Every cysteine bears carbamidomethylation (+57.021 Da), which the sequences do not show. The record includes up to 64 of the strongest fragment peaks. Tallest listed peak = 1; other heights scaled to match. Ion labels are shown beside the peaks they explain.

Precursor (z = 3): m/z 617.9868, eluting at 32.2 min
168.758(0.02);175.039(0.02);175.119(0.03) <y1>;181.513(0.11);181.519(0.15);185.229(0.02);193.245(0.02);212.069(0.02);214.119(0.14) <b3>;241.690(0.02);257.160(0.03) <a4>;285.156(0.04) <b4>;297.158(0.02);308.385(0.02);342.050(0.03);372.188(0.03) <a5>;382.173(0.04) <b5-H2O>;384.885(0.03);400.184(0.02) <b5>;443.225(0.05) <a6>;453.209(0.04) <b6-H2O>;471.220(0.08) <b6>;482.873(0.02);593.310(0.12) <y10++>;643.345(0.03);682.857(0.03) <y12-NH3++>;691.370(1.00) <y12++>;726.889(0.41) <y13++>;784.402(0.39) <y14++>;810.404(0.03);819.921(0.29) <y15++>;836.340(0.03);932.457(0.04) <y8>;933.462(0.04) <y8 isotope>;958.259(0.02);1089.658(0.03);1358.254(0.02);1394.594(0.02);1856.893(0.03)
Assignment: GGVADAPVPRPAEQAFNR 0.90
Modified residues: none | Theoretical neutral mass: 1850.9387 Da | Backbone bonds with an ion: 7 of 17 | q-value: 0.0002 | Source protein: EF-hand domain-containing protein (CHLRE_05g242200v5, A0A2K3DSF6) | Taxon: Chlamydomonas reinhardtii

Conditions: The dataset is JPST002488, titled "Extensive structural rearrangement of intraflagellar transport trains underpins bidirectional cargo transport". The sample originates from Chlamydomonas reinhardtii. Experimental condition: strain: CC-4422 (dhc1b-3, mt+); genotype: dhc1b-3 temperature-sensitive dynein-2 heavy chain mutant; material: cilia; treatment: 34 °C for 10 hours, in situ DSSO cross-linking; medium: Tris-acetate-phosphate (TAP); extract: DSSO cross-linked peptides, size exclusion chromatography fraction; fraction: SEC C4. Digestion of the proteins employed trypsin. The data come from Orbitrap Eclipse.